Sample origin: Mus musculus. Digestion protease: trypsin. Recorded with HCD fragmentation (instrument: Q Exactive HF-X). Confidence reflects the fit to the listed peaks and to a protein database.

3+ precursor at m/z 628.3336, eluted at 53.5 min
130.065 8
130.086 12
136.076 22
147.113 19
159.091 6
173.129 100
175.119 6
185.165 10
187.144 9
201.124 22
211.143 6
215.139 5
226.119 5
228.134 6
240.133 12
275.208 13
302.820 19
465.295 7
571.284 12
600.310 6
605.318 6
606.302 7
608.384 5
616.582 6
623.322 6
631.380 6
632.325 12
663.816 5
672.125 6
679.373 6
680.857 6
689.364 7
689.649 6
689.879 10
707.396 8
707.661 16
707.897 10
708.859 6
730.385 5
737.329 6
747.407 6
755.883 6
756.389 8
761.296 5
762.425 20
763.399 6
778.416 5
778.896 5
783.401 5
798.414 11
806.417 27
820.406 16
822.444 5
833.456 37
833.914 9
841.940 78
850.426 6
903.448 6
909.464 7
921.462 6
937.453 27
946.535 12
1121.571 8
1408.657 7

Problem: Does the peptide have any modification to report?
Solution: Modifications to report: none.

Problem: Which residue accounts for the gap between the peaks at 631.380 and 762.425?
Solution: Between the peaks lies a gap of 131.045, matching methionine (M), for which the residue mass is 131.040.

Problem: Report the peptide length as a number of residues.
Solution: Residue count: 16.

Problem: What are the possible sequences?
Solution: SLSFRSQMLAMNIEKK, probability 99%

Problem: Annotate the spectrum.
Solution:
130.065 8 ?
130.086 12 y1-NH3
136.076 22 ?
147.113 19 y1
159.091 6 ?
173.129 100 a2
175.119 6 ?
185.165 10 ?
187.144 9 ?
201.124 22 b2
211.143 6 ?
215.139 5 ?
226.119 5 ?
228.134 6 internal NI
240.133 12 ?
275.208 13 y2
302.820 19 ?
465.295 7 ?
571.284 12 ?
600.310 6 ?
605.318 6 ?
606.302 7 ?
608.384 5 ?
616.582 6 ?
623.322 6 ?
631.380 6 y5
632.325 12 ?
663.816 5 ?
672.125 6 ?
679.373 6 ?
680.857 6 ?
689.364 7 ?
689.649 6 ?
689.879 10 ?
707.396 8 ?
707.661 16 ?
707.897 10 ?
708.859 6 ?
730.385 5 ?
737.329 6 ?
747.407 6 ?
755.883 6 ?
756.389 8 ?
761.296 5 ?
762.425 20 y6
763.399 6 ?
778.416 5 a7
778.896 5 ?
783.401 5 ?
798.414 11 y13 2+
806.417 27 b7
820.406 16 ?
822.444 5 ?
833.456 37 y7
833.914 9 ?
841.940 78 y14 2+
850.426 6 ?
903.448 6 ?
909.464 7 a8
921.462 6 ?
937.453 27 b8
946.535 12 y8
1121.571 8 b10
1408.657 7 ?